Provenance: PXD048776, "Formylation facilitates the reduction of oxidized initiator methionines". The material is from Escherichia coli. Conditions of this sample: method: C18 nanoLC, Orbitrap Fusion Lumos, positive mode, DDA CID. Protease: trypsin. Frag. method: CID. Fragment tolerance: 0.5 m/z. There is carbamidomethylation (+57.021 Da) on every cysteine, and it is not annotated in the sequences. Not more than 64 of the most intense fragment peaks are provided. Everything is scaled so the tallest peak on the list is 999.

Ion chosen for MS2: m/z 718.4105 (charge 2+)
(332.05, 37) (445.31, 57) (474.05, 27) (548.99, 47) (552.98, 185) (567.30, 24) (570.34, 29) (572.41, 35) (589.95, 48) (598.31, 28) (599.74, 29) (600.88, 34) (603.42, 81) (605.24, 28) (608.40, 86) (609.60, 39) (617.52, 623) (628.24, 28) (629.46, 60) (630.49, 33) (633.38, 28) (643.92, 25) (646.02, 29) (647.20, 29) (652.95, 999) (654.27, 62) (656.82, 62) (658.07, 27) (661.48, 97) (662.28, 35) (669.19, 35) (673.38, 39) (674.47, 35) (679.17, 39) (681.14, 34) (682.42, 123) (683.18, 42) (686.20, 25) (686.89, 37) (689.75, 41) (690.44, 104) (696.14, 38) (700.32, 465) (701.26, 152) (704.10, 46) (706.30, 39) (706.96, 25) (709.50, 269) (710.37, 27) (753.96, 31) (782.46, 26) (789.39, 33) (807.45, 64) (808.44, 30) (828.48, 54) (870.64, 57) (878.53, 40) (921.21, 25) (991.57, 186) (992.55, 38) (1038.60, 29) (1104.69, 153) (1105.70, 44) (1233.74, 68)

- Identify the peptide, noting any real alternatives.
  1. VPSNPIAQALLEAL	0.99

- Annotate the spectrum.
  y4 at 445.31; b6 at 608.40; b6 M+1 at 609.60; y6 at 629.46; b7-H2O at 661.48; b7-H2O M+1 at 662.28; p-H2O²⁺ at 709.50; b8-H2O at 789.39; b8 at 807.45; b8 M+1 at 808.44; y8 at 828.48; b9 at 878.53; b10 at 991.57; b10 M+1 at 992.55; y10 at 1038.60; b11 at 1104.69; b11 M+1 at 1105.70; b12 at 1233.74

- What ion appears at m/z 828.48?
  Ion y8 is the peak at m/z 828.48: the last 8 residues (AQALLEAL), charge 1+.

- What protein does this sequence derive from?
  Uncharacterized protein YciO (yciO, P0AFR4), residues 123 to 136.

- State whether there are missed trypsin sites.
  No missed sites.